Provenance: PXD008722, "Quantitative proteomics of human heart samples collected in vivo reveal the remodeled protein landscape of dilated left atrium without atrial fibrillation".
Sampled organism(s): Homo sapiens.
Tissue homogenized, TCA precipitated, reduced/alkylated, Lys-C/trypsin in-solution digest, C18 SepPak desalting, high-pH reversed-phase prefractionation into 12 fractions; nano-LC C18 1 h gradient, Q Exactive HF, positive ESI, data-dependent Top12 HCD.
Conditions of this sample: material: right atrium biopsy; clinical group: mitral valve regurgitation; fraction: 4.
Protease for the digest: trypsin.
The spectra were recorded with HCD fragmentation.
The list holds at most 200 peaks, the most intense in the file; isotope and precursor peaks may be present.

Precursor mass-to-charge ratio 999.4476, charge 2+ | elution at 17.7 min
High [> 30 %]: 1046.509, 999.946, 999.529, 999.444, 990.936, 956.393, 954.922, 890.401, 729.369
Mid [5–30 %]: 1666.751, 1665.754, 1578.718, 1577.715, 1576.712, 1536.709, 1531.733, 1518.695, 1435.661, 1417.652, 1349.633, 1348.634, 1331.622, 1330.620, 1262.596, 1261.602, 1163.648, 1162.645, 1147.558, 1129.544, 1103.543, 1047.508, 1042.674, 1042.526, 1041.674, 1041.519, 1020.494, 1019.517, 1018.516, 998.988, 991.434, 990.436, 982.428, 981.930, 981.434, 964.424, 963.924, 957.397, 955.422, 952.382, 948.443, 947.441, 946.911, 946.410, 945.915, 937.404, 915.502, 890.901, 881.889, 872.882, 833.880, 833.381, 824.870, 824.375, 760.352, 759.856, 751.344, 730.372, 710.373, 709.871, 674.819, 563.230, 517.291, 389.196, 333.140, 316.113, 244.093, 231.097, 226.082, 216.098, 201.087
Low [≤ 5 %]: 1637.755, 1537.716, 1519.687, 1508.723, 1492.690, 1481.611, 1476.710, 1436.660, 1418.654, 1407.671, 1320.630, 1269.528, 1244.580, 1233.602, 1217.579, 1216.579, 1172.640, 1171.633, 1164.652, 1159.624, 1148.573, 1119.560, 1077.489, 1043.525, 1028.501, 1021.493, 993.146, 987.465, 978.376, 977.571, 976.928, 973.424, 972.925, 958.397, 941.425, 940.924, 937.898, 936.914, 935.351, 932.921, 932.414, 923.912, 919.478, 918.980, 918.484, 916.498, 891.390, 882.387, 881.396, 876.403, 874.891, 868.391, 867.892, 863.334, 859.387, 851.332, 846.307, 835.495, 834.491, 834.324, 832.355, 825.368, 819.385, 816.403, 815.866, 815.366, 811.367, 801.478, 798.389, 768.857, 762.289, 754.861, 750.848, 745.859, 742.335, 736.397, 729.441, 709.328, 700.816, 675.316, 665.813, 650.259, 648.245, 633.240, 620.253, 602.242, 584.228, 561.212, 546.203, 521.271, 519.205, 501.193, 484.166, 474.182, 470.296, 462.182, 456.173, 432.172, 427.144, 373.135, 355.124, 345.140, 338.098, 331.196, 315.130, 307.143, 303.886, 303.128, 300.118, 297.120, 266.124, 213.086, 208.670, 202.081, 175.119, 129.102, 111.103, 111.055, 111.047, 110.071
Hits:
1. MTRKPDSMVTNSSTENEA, near certain, 99%
PTMs: none; Molecular formula: C78H132N24O33S2; Theoretical neutral mass: 1996.8830 Da; Precursor error: -1.2 ppm; Bond coverage: 14 of 17; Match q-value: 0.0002; Source protein: Cytoplasmic dynein 1 light intermediate chain 2 (DYNC1LI2, O43237); Precursor neutral mass: 1996.881 Da; Stretches of unproven order: M1-R3, P5-D6
Ions assigned: 999.444 [precursor 2+]; 999.946 [precursor 2+ isotope]; 1046.509 [b9]; 990.936 [precursor-NH3 2+]; 954.922 [b17 2+]; 729.369 [b6]; 890.401 [b16 2+]; 1018.516 [a9]; 890.901 [b16 2+ isotope]; 955.422 [b17 2+ isotope]; 1261.602 [b11]; 517.291 [b4]; 244.093 [int EN]; 833.381 [b15 2+]; 947.441 [b8]; 990.436 [precursor-H2O 2+]; 991.434 [precursor-NH3 2+ isotope]; 1348.634 [b12]; 1147.558 [b10]; 1047.508 [b9 isotope]; 1665.754 [b15]; 1435.661 [b13]; 1129.544 [b10-H2O]; 389.196 [b3]; 833.880 [b15 2+ isotope]; 333.140 [y3]; 881.889 [b16-NH3 2+]; 1262.596 [b11 isotope]; 201.087 [y2-H2O]; 946.911 [b17-H2O 2+ 2nd isotope]; 945.915 [b17-H2O 2+]; 824.375 [b15-H2O 2+]; 946.410 [b17-H2O 2+ isotope]; 1019.517 [a9 isotope]; 1536.709 [b14]; 824.870 [b15-H2O 2+ isotope]; 1330.620 [b12-H2O]; 1666.751 [b15 isotope]; 216.098 [int TN]; 1518.695 [b14-H2O]; 1417.652 [b13-H2O]; 952.382 [y9]; 759.856 [b14-H2O 2+]; 760.352 [b14-H2O 2+ isotope]; 226.082 [int EN-H2O]; 316.113 [y3-NH3]; 730.372 [b6 isotope]; 563.230 [y5]; 1331.622 [b12-H2O isotope]; 1349.633 [b12 isotope]; 674.819 [b12 2+]; 948.443 [b8 isotope]; 231.097 [int TE]; 345.140 [int TEN]; 474.182 [int TENE]; 373.135 [int ENE]; 1481.611 [y14]; 882.387 [b16-NH3 2+ isotope]; 1436.660 [b13 isotope]; 768.857 [b14 2+]; 709.328 [b13-H2O 2+]; 355.124 [int ENE-H2O]; 881.396 [b16-H2O 2+]; 633.240 [y6-NH3]; 665.813 [b12-H2O 2+]; 462.182 [y4]; 300.118 [int PDS]; 1519.687 [b14-H2O isotope]; 675.316 [b12 2+ isotope]; 546.203 [y5-NH3]; 1418.654 [b13-H2O isotope]; 1119.560 [a10]; 851.332 [y8]; 1244.580 [b11-NH3]; 816.403 [b7]; 798.389 [b7-H2O]; 213.086 [int PD]; 1407.671 [a13]; 1320.630 [a12]; 315.130 [y3-H2O]; 1028.501 [b9-H2O]; 202.081 [int NS]; 1537.716 [b14 isotope]; 432.172 [int STEN]; 825.368 [b15-H2O 2+ 2nd isotope]; 1637.755 [a15]; 650.259 [y6]; 1233.602 [a11]; 303.128 [int TNS]; 1508.723 [a14]; 1269.528 [y12]; 935.351 [y9-NH3]; 874.891 [y16-NH3 2+]